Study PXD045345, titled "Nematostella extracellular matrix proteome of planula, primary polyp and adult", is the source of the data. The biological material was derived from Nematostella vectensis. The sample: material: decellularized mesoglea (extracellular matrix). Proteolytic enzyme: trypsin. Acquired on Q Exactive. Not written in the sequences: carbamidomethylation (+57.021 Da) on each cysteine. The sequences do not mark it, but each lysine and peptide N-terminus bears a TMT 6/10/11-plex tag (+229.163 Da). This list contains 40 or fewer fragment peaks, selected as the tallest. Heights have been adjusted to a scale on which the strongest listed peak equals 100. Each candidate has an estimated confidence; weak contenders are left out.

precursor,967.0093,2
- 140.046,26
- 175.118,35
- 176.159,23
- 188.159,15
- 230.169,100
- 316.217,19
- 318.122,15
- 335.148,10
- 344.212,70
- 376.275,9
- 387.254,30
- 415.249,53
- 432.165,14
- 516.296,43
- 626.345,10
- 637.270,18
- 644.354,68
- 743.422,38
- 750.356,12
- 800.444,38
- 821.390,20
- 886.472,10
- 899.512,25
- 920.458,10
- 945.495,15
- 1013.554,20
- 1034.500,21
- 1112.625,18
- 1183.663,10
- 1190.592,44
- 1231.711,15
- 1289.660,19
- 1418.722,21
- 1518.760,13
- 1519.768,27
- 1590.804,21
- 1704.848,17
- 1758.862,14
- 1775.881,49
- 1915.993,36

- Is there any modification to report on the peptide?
  Negative.

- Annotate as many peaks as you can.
  175.118: y(1)
230.169: cleaved tag
316.217: a(1)
318.122: y(2)-NH3
335.148: y(2)
344.212: b(1)
387.254: a(2)
415.249: b(2)
432.165: y(3)-NH3
516.296: b(3)
626.345: b(4)-H2O
637.270: y(5)
644.354: b(4)
743.422: b(5)
750.356: y(6)
800.444: b(6)
821.390: y(7)
899.512: b(7)
920.458: y(8)
1013.554: b(8)
1034.500: y(9)
1112.625: b(9)
1183.663: b(10)
1190.592: y(11)
1289.660: y(12)
1518.760: y(14)

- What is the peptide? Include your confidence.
  - NATQVGVNVALSTNCR - secure

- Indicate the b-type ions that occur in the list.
  b1, b2, b3, b4, b5, b6, b7, b8, b9 and b10.

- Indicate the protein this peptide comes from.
  MARVEL domain-containing protein (NEMVEDRAFT_v1g182641, A7RW51), residues 171 to 186.

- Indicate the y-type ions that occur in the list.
  y1, y2, y5, y6, y7, y8, y9, y11, y12 and y14.

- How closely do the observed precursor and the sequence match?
  Calc. m/z 967.0098, error -0.5 ppm.